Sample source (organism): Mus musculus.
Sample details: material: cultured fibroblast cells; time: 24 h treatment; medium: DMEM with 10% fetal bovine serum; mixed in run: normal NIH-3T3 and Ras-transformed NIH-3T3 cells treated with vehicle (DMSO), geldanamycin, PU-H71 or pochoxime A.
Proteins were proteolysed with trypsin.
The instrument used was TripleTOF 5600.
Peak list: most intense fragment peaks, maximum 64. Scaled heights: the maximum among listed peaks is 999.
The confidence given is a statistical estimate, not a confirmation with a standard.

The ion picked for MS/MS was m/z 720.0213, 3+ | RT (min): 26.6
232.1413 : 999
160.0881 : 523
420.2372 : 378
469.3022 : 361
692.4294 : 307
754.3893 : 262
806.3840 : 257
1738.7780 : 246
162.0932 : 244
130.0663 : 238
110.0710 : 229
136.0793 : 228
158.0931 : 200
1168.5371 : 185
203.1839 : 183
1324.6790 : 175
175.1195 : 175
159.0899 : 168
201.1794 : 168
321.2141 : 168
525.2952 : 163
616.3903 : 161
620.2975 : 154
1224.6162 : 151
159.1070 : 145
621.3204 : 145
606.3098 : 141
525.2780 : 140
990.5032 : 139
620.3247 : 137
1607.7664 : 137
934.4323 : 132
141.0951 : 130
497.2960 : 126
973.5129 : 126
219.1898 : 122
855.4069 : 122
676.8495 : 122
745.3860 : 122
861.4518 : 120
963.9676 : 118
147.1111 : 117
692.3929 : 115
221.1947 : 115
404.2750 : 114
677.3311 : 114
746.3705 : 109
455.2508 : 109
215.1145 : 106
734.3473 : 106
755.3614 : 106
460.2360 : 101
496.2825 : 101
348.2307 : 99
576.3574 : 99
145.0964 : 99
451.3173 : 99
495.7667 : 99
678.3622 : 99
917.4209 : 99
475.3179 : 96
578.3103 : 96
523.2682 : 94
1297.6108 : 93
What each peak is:
* 158.0931 = y1-17
* 159.0899 = imm. W
* 175.1195 = y1
* 215.1145 = y2-17
* 232.1413 = y2
* 420.2372 = b1
* 495.7667 = b6^2
* 578.3103 = a3
* 606.3098 = b3
* 620.2975 = y6
* 676.8495 = b9^2
* 745.3860 = b4-17
* 806.3840 = y7
* 917.4209 = y8-17
* 934.4323 = y8
* 963.9676 = b14^2
* 990.5032 = b6
* 1168.5371 = y10
* 1224.6162 = b8
* 1607.7664 = b11-18
First choice: (itraq8)-DGERVEAYQWSVSDGR [very high, 99%]
Mods: an iTRAQ 8-plex tag on the N-terminus; Molecular formula: C85[13C]7H140N27[15N]O32; Calculated monoisotopic mass: 2157.0394 Da; Intensity explained: 36%; Residues whose order the peaks leave open: G2-E3, R4-E6, A7-Y8, S11-D14